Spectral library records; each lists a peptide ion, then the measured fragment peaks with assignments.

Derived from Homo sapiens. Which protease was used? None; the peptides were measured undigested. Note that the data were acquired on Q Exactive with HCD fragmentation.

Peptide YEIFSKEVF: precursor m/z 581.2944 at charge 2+
<peak mz="84.045" i="7"/> [Imm-E-H2O]
<peak mz="84.081" i="20"/> [Imm-K-NH3]
<peak mz="86.097" i="100"/> [Imm-L/I]
<peak mz="89.060" i="5"/>
<peak mz="102.055" i="9"/> [Imm-E]
<peak mz="104.071" i="7"/>
<peak mz="106.050" i="15"/>
<peak mz="110.072" i="6"/>
<peak mz="113.060" i="4"/>
<peak mz="115.087" i="5"/>
<peak mz="120.081" i="42"/> [Imm-F]
<peak mz="122.081" i="10"/>
<peak mz="129.102" i="34"/>
<peak mz="131.070" i="8"/>
<peak mz="132.102" i="12"/>
<peak mz="136.076" i="97"/> [Imm-Y]
<peak mz="147.102" i="23"/>
<peak mz="149.081" i="5"/>
<peak mz="159.092" i="5"/>
<peak mz="166.086" i="44"/> [y(1)]
<peak mz="201.087" i="6"/>
<peak mz="201.123" i="8"/> [EV-CO internal]
<peak mz="202.086" i="7"/>
<peak mz="215.139" i="4"/>
<peak mz="216.137" i="11"/>
<peak mz="219.134" i="11"/>
<peak mz="229.117" i="5"/> [EV internal]
<peak mz="233.130" i="7"/>
<peak mz="233.167" i="6"/>
<peak mz="240.134" i="4"/>
<peak mz="261.124" i="7"/>
<peak mz="265.118" i="88"/> [a(2)]
<peak mz="293.113" i="99"/> [b(2)]
<peak mz="314.171" i="4"/>
<peak mz="345.176" i="4"/> [SKE internal]
<peak mz="363.204" i="7"/> [FSK internal]
<peak mz="406.197" i="10"/> [b(3)]
<peak mz="444.245" i="9"/> [SKEV internal]
<peak mz="474.234" i="4"/>
<peak mz="476.291" i="4"/>
<peak mz="492.244" i="13"/> [FSKE internal]
<peak mz="522.294" i="8"/> [y(4)]
<peak mz="563.325" i="6"/>
<peak mz="572.346" i="5"/>
<peak mz="587.317" i="6"/>
<peak mz="591.313" i="23"/> [y(5)-H2O]
<peak mz="605.329" i="16"/>
<peak mz="609.324" i="20"/> [y(5)]
<peak mz="631.364" i="4"/>
<peak mz="631.861" i="5"/>
<peak mz="676.402" i="4"/>
<peak mz="704.397" i="25"/>
<peak mz="711.905" i="4"/>
<peak mz="756.391" i="25"/> [y(6)]
<peak mz="805.460" i="4"/>
<peak mz="806.461" i="4"/>
<peak mz="833.438" i="5"/>
<peak mz="869.477" i="24"/> [y(7)]
<peak mz="879.425" i="5"/> [b(7)-H2O]
<peak mz="897.435" i="15"/> [b(7)]
<peak mz="903.573" i="5"/>
<peak mz="996.532" i="10"/>
<peak mz="998.527" i="5"/> [y(8)]
<peak mz="1032.617" i="5"/>
Confidence in the match: confident

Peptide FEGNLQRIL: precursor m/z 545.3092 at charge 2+
<peak mz="84.045" i="10"/> [Imm-E-H2O]
<peak mz="84.081" i="7"/>
<peak mz="86.097" i="56"/> [Imm-L/I]
<peak mz="90.390" i="3"/>
<peak mz="101.071" i="5"/> [Imm-Q]
<peak mz="102.055" i="14"/> [Imm-E]
<peak mz="104.071" i="5"/>
<peak mz="110.072" i="4"/>
<peak mz="118.086" i="3"/>
<peak mz="120.066" i="5"/>
<peak mz="120.081" i="100"/> [Imm-F]
<peak mz="122.081" i="6"/>
<peak mz="129.102" i="10"/>
<peak mz="132.102" i="18"/> [y(1)]
<peak mz="133.086" i="3"/>
<peak mz="136.076" i="10"/>
<peak mz="140.071" i="5"/>
<peak mz="147.102" i="7"/>
<peak mz="159.076" i="3"/> [EG-CO internal]
<peak mz="165.102" i="4"/>
<peak mz="166.086" i="6"/>
<peak mz="168.065" i="6"/>
<peak mz="173.092" i="3"/>
<peak mz="185.092" i="6"/>
<peak mz="186.091" i="6"/>
<peak mz="187.071" i="4"/> [EG internal]
<peak mz="201.087" i="3"/>
<peak mz="201.124" i="3"/>
<peak mz="203.103" i="43"/>
<peak mz="213.087" i="4"/>
<peak mz="215.140" i="4"/>
<peak mz="219.134" i="5"/>
<peak mz="231.097" i="40"/>
<peak mz="243.133" i="4"/>
<peak mz="245.187" i="4"/> [y(2)]
<peak mz="249.123" i="62"/> [a(2)]
<peak mz="276.134" i="6"/>
<peak mz="277.118" i="32"/> [b(2)]
<peak mz="334.140" i="5"/> [b(3)]
<peak mz="401.287" i="11"/> [y(3)]
<peak mz="414.703" i="3"/> [b(7)-NH3 2+]
<peak mz="423.217" i="5"/> [b(7) 2+]
<peak mz="429.716" i="4"/>
<peak mz="436.230" i="5"/>
<peak mz="448.182" i="3"/> [b(4)]
<peak mz="465.763" i="6"/>
<peak mz="527.299" i="4"/>
<peak mz="529.346" i="21"/> [y(4)]
<peak mz="536.798" i="4"/> [precursor-NH3 2+]
<peak mz="569.316" i="5"/>
<peak mz="583.299" i="22"/>
<peak mz="642.430" i="13"/> [y(5)]
<peak mz="682.397" i="3"/>
<peak mz="694.331" i="6"/>
<peak mz="711.356" i="18"/>
<peak mz="756.471" i="8"/> [y(6)]
<peak mz="796.471" i="5"/> [y(7)-NH3]
<peak mz="813.494" i="78"/> [y(7)]
<peak mz="845.430" i="5"/> [b(7)]
<peak mz="858.424" i="49"/>
<peak mz="860.420" i="4"/>
<peak mz="924.531" i="3"/> [y(8)-H2O]
<peak mz="942.543" i="15"/> [y(8)]
<peak mz="987.468" i="3"/>
Confidence in the match: confident

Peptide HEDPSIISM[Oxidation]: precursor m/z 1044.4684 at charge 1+
<peak mz="84.081" i="5"/>
<peak mz="85.029" i="10"/>
<peak mz="86.097" i="5"/> [Imm-L/I]
<peak mz="87.044" i="3"/>
<peak mz="108.935" i="3"/>
<peak mz="108.942" i="4"/>
<peak mz="110.072" i="10"/> [Imm-H]
<peak mz="116.045" i="4"/>
<peak mz="116.054" i="8"/>
<peak mz="122.081" i="5"/>
<peak mz="127.039" i="9"/>
<peak mz="129.102" i="9"/>
<peak mz="145.050" i="15"/>
<peak mz="147.102" i="26"/>
<peak mz="163.060" i="6"/>
<peak mz="183.065" i="7"/>
<peak mz="201.075" i="5"/>
<peak mz="219.086" i="6"/>
<peak mz="253.084" i="3"/> [y(2)]
<peak mz="255.123" i="5"/>
<peak mz="267.107" i="10"/> [b(2)]
<peak mz="291.143" i="10"/>
<peak mz="298.175" i="6"/> [PSI internal]
<peak mz="300.119" i="3"/> [DPS internal]
<peak mz="325.113" i="7"/>
<peak mz="347.170" i="9"/>
<peak mz="364.124" i="8"/>
<peak mz="366.171" i="12"/> [y(3)]
<peak mz="382.136" i="36"/> [b(3)]
<peak mz="383.189" i="6"/>
<peak mz="395.193" i="9"/>
<peak mz="411.262" i="11"/> [PSII internal]
<peak mz="413.201" i="7"/> [DPSI internal]
<peak mz="498.293" i="3"/> [PSIIS internal]
<peak mz="524.234" i="5"/>
<peak mz="526.291" i="14"/>
<peak mz="542.250" i="3"/>
<peak mz="558.797" i="10"/>
<peak mz="566.217" i="8"/> [b(5)]
<peak mz="571.301" i="7"/>
<peak mz="599.338" i="12"/> [y(6)-CH4SO]
<peak mz="633.291" i="3"/>
<peak mz="651.308" i="15"/> [a(6)]
<peak mz="655.329" i="3"/>
<peak mz="661.291" i="15"/> [b(6)-H2O]
<peak mz="663.339" i="47"/> [y(6)]
<peak mz="679.302" i="43"/> [b(6)]
<peak mz="764.389" i="11"/> [a(7)]
<peak mz="774.373" i="8"/> [b(7)-H2O]
<peak mz="778.364" i="12"/> [y(7)]
<peak mz="779.356" i="2"/>
<peak mz="792.388" i="65"/> [b(7)]
<peak mz="809.410" i="3"/>
<peak mz="813.401" i="3"/>
<peak mz="861.406" i="7"/> [b(8)-H2O]
<peak mz="879.418" i="18"/> [b(8)]
<peak mz="895.437" i="6"/>
<peak mz="912.469" i="8"/>
<peak mz="953.441" i="3"/>
<peak mz="962.456" i="7"/>
<peak mz="980.469" i="100"/> [precursor-CH4SO]
<peak mz="1018.539" i="5"/>
<peak mz="1026.449" i="20"/> [precursor-H2O]
<peak mz="1029.452" i="3"/>
Confidence in the match: confident

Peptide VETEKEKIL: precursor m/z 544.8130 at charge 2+
<peak mz="84.045" i="7"/> [Imm-E-H2O]
<peak mz="84.081" i="18"/> [Imm-K-NH3]
<peak mz="85.029" i="5"/>
<peak mz="86.097" i="100"/> [Imm-L/I]
<peak mz="89.060" i="11"/>
<peak mz="102.055" i="12"/> [Imm-E]
<peak mz="104.071" i="10"/>
<peak mz="110.071" i="7"/>
<peak mz="120.081" i="10"/>
<peak mz="122.081" i="19"/>
<peak mz="129.102" i="49"/>
<peak mz="132.102" i="27"/> [y(1)]
<peak mz="133.086" i="10"/>
<peak mz="136.076" i="12"/>
<peak mz="147.102" i="19"/>
<peak mz="158.081" i="43"/>
<peak mz="159.075" i="6"/>
<peak mz="166.053" i="8"/>
<peak mz="171.101" i="8"/>
<peak mz="187.072" i="7"/>
<peak mz="189.087" i="16"/>
<peak mz="201.123" i="64"/> [a(2)]
<peak mz="217.082" i="16"/>
<peak mz="219.134" i="10"/>
<peak mz="229.118" i="65"/> [b(2)]
<peak mz="231.098" i="11"/> [ET internal]
<peak mz="240.134" i="10"/>
<peak mz="243.133" i="6"/>
<peak mz="245.186" i="15"/> [y(2)]
<peak mz="277.216" i="5"/>
<peak mz="330.166" i="6"/> [b(3)]
<peak mz="371.229" i="6"/> [y(6)-H2O 2+]
<peak mz="420.727" i="5"/>
<peak mz="430.758" i="22"/> [y(7) 2+]
<peak mz="437.727" i="13"/>
<peak mz="465.269" i="22"/>
<peak mz="470.265" i="16"/> [b(8)-H2O 2+]
<peak mz="477.264" i="8"/>
<peak mz="479.267" i="30"/> [b(8) 2+]
<peak mz="486.273" i="10"/> [y(8)-H2O 2+]
<peak mz="488.240" i="5"/>
<peak mz="488.776" i="21"/>
<peak mz="489.287" i="7"/>
<peak mz="493.294" i="22"/>
<peak mz="495.280" i="13"/> [y(8) 2+]
<peak mz="502.775" i="5"/>
<peak mz="526.293" i="9"/>
<peak mz="535.810" i="21"/> [precursor-H2O 2+]
<peak mz="536.288" i="21"/>
<peak mz="616.329" i="11"/>
<peak mz="630.421" i="9"/> [y(5)]
<peak mz="711.406" i="8"/>
<peak mz="716.343" i="10"/> [b(6)]
<peak mz="729.413" i="28"/>
<peak mz="759.462" i="7"/> [y(6)]
<peak mz="810.447" i="5"/>
<peak mz="844.438" i="20"/> [b(7)]
<peak mz="858.458" i="7"/>
<peak mz="860.508" i="39"/> [y(7)]
<peak mz="872.397" i="7"/>
<peak mz="874.445" i="19"/>
<peak mz="957.524" i="6"/> [b(8)]
<peak mz="976.546" i="8"/>
<peak mz="989.550" i="8"/> [y(8)]
Confidence in the match: confident